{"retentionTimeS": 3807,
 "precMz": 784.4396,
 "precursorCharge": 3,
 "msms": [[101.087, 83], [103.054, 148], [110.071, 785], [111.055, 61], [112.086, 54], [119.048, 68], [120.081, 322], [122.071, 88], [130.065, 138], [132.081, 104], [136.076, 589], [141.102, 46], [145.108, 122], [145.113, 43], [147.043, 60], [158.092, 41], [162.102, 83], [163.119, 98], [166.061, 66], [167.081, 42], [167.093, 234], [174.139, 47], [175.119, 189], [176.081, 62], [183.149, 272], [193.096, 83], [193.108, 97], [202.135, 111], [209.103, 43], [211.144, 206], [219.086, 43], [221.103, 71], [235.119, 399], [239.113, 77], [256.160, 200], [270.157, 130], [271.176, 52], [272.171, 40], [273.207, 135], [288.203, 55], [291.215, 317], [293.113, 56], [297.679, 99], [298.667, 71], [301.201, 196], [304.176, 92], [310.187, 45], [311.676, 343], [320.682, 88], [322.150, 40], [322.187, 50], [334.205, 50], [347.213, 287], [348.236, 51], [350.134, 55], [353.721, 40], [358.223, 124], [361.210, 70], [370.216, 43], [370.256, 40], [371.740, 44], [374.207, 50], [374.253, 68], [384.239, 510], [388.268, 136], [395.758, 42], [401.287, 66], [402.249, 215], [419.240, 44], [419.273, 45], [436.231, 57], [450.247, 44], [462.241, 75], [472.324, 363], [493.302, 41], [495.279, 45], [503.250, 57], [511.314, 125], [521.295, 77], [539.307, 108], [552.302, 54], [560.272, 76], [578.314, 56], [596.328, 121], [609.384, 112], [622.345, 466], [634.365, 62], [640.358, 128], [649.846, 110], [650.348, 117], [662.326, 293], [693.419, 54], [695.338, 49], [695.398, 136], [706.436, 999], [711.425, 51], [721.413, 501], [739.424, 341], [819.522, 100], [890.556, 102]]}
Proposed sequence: (+144.10)-GVTHTVPIYEGYALPHAILR
Reliability: 99%
Other contenders: nothing close
Modifications: an iTRAQ 4-plex tag on the N-terminus
Precursor mass error: +2.1 ppm
Intensity explained: 65%
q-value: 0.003
Measured neutral mass: 2350.297 Da
Residues whose order the peaks leave open: P7-G11
Assignments: 110.071 immonium H, 112.086 immonium R-NH3, 136.076 immonium Y, 158.092 y1-NH3, 174.139 a1, 175.119 y1, 183.149 int. PI-CO, 202.135 b1, 209.103 int. HA, 211.144 int. PI, 221.103 int. TH-H2O, 235.119 int. PH, 239.113 int. TH, 270.157 b4++, 271.176 y2-NH3, 273.207 a2, 288.203 y2, 293.113 int. YE, 301.201 b2, 311.676 b5-H2O++, 320.682 b5++, 322.187 int. HAI, 350.134 int. YEG, 353.721 y6++, 361.210 b6-H2O++, 370.216 b6++, 374.207 int. PIY, 374.253 a3, 384.239 b3-H2O, 401.287 y3, 402.249 b3, 419.240 int. ALPH, 472.324 y4, 503.250 int. PIYE, 511.314 a4, 521.295 b4-H2O, 539.307 b4, 560.272 int. PIYEG, 609.384 y5, 622.345 b5-H2O, 640.358 b5, 649.846 b11++, 650.348 b11++ isotope, 706.436 y6, 711.425 a6, 721.413 b6-H2O, 739.424 b6, 819.522 y7, 890.556 y8

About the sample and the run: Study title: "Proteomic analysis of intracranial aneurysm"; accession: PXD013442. Species of origin: Homo sapiens. Sample details: material: brain vessel tissue; groups in itraq mix: control and three intracranial aneurysm subgroups (pooled). Cleavage enzyme: trypsin. MS/MS on LTQ Orbitrap, fragmentation by HCD.